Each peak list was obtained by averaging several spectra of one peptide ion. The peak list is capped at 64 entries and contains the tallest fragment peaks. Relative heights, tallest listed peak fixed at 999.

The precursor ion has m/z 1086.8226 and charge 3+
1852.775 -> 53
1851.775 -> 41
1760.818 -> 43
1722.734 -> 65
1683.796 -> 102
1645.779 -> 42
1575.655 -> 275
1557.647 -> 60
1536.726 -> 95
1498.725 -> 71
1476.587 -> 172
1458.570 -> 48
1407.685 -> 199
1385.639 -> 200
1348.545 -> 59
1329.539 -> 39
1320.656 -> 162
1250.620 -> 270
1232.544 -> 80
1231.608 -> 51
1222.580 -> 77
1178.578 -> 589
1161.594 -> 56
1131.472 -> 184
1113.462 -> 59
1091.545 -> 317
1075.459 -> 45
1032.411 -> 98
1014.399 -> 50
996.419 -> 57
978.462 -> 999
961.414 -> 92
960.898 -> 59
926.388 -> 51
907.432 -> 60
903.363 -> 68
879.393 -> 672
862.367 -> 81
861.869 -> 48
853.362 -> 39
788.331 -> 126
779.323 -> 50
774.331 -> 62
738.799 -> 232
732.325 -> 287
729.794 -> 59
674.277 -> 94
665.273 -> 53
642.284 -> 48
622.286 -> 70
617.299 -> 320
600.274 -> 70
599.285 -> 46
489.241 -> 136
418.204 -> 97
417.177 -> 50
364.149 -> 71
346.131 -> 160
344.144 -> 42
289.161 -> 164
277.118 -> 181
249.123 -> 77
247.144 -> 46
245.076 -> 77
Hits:
- EFDLHGGM(ox)EVTDEVFESAASIVFDQAENR (very strong)
Modifications: oxidation on M8; Explained intensity: 84%; Order taken from the database: E1-F2, D3-H5, G6-M8, T11-D12, N28-R29
What each peak is:
m/z 245.076: int(DE)
m/z 247.144: int(VF)
m/z 249.123: a2
m/z 277.118: b2
m/z 289.161: y2
m/z 344.144: int(DEV)
m/z 364.149: a3
m/z 418.204: y3
m/z 489.241: y4
m/z 599.285: y5-H2O
m/z 600.274: y5-NH3
m/z 617.299: y5
m/z 642.284: b5
m/z 665.273: b12-H2O++
m/z 674.277: b12++
m/z 729.794: b13-H2O++
m/z 732.325: y6
m/z 738.799: b13++
m/z 779.323: b14-H2O++
m/z 788.331: b14++
m/z 861.869: b15++
m/z 862.367: y7-NH3
m/z 879.393: y7
m/z 903.363: b8
m/z 926.388: b16++
m/z 960.898: b17-H2O++
m/z 961.414: b17-H2O++ isotope
m/z 978.462: y8
m/z 996.419: b18-H2O++
m/z 1014.399: b9-H2O
m/z 1032.411: b9
m/z 1075.459: b20-H2O++
m/z 1091.545: y9
m/z 1113.462: b10-H2O
m/z 1131.472: b10
m/z 1178.578: y10
m/z 1231.608: y11-H2O
m/z 1320.656: y12
m/z 1329.539: b12-H2O
m/z 1407.685: y13
m/z 1458.570: b13-H2O
m/z 1476.587: b13
m/z 1536.726: y14
m/z 1557.647: b14-H2O
m/z 1575.655: b14
m/z 1683.796: y15
m/z 1722.734: b15
m/z 1851.775: b16
m/z 1852.775: b16 isotope

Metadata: Species sampled: Escherichia coli. Fragmentation by HCD.